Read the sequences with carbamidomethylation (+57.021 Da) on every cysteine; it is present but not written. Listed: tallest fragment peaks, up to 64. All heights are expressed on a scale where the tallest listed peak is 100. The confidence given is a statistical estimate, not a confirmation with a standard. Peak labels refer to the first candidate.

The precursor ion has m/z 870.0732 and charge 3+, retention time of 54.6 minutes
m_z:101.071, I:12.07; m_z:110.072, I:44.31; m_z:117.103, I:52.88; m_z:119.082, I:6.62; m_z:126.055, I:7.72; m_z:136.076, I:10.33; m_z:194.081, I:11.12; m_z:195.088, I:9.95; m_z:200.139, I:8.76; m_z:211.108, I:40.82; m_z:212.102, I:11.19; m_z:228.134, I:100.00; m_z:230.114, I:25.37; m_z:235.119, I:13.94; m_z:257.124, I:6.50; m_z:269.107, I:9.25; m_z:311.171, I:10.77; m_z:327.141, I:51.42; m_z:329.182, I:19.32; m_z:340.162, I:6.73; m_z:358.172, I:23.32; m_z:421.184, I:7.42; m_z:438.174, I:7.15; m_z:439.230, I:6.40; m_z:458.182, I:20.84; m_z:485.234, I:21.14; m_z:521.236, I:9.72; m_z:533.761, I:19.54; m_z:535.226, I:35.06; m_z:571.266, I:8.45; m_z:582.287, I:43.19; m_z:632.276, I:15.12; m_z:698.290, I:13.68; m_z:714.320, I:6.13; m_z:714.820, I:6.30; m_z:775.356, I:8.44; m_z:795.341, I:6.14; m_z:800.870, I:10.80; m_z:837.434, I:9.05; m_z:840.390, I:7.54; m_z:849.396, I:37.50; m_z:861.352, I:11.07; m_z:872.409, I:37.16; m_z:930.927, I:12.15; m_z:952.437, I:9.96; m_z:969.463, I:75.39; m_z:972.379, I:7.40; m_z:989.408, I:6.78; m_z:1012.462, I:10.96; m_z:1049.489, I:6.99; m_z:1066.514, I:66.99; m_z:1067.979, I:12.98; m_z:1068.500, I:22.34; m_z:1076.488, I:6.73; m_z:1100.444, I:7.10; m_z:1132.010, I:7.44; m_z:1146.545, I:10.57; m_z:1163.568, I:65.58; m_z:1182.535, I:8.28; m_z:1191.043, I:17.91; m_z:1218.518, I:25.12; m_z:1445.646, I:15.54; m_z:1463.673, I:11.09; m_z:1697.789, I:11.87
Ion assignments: 327.141 y3 +HGN, 458.182 y4 +M, 571.266 y5 +I, 775.356 y7 +GF, 872.409 y8 +P, 969.463 y9 +P, 485.234 y9++, 1066.514 y10 +P, 533.761 y10++, 1163.568 y11 +P, 582.287 y11++, 1463.673 y14 +GEN, 800.870 y15++ +H, 1697.789 y16 +P, 849.396 y16++, 930.927 y17++ +Y, 1012.462 y18++ +Y, 1076.488 y19++ +Q, 1191.043 y21++ +TQ, 228.134 b2 +VQ, 329.182 b3 +T, 1445.646 b12, 952.437 y9-NH3, 1049.489 y10-NH3, 1146.545 y11-NH3, 840.390 y16-H2O++, 1067.979 y19-NH3++, 1132.010 y20-NH3++, 1182.535 y21-NH3++, 211.108 b2-NH3, 311.171 b3-H2O, 439.230 b4-H2O, 714.320 b12-H2O++, 714.820 b12-NH3++, 200.139 a2, 195.088 internal HG, 212.102 internal NP, 230.114 internal QT, 235.119 internal PH, 257.124 internal QQ, 269.107 internal MH, 340.162 internal QTQ-H2O, 358.172 internal QTQ, 421.184 internal PHGE, 438.174 internal HGEN, 521.236 internal TQQY, 535.226 internal PHGEN, 632.276 internal PHGENP, 101.071 imm. Q, 110.072 imm. H, 136.076 imm. Y
Leading candidate: VQTQQYYPHGENPPPPGFIMHGN
Probability: 0.99
Competing matches: none close
Elemental formula: C118H166N32O34S
Theoretical neutral mass: 2607.1965 Da
Error: +0.5 ppm
Intensity explained: 85%
Bonds covered: 16 of 22
Protein: Protein transport protein Sec31A (SEC31A, O94979)
Species: Homo sapiens
Measured neutral mass: 2607.198 Da

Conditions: The sample was prepared from Homo sapiens. Sample details: material: bladder tissue; method: LC-MS/MS, Q Exactive HF. Fragmentation = HCD.